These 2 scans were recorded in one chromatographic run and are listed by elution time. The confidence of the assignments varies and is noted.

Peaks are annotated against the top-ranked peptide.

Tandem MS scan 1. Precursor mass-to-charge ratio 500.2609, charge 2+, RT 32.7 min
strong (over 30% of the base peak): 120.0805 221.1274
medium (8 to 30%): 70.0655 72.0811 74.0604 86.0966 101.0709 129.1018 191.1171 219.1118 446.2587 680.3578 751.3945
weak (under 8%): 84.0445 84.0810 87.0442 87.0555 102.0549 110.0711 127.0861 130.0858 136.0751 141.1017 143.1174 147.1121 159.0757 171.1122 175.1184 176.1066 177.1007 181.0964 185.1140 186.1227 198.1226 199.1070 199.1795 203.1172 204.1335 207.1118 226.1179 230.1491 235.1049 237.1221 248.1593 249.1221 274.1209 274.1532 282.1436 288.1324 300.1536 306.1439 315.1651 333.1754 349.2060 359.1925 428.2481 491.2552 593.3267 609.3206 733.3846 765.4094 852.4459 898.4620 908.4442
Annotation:
147.11 → y1 +K
333.18 → y2 +E[+57.0215]
446.26 → y3 +L
609.32 → y4 +Y
765.41 → y6 +GV
852.45 → y7 +S
235.10 → b2 +FS
129.10 → y1-H2O
130.09 → y1-NH3
315.17 → y2-H2O
428.25 → y3-H2O
207.11 → a2
491.26 → p-H2O^2+
282.14 → internal LE[+57.0215]-H2O
300.15 → internal LE[+57.0215]
72.08 → imm(V)
84.08 → imm(K-NH3)
86.10 → imm(L/I)
120.08 → imm(F)
136.08 → imm(Y)
Peptide candidates:
1. FSGVYLE[+57.0215]K (75%)

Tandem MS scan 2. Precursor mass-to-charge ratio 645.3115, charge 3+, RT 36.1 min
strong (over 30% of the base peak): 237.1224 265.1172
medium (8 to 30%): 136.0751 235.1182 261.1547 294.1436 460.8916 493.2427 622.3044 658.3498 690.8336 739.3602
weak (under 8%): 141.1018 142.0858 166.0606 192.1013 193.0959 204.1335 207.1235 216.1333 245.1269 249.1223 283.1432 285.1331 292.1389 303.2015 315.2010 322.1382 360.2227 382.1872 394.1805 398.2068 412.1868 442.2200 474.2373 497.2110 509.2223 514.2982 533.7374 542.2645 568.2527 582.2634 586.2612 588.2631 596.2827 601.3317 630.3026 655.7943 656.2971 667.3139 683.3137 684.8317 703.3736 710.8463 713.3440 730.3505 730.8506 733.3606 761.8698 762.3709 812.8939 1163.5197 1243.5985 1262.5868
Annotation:
261.15 → y2 +K[+57.0215]G
360.22 → y3 +V
703.37 → y7
713.34 → y13^2+
761.87 → y14^2+ +P
265.12 → b2 +TY
412.19 → b3 +F
237.12 → a2
382.19 → internal FPH
497.21 → internal PHFD
596.28 → internal PHFDV
683.31 → internal PHFDVS
136.08 → imm(Y)
762.37 → y14^2+ iso1
Peptide candidates:
1. TYFPHFDVSHGSAQVK[+57.0215]G (20%)
2. TYFPHFDVSH[+57.0215]GSAQVKG (10%)
3. TYFPH[+57.0215]FDVSHGSAQVKG (10%)

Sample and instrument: Experimental condition: material: lung. The peptides result from digestion with trypsin. Fragmentation = HCD.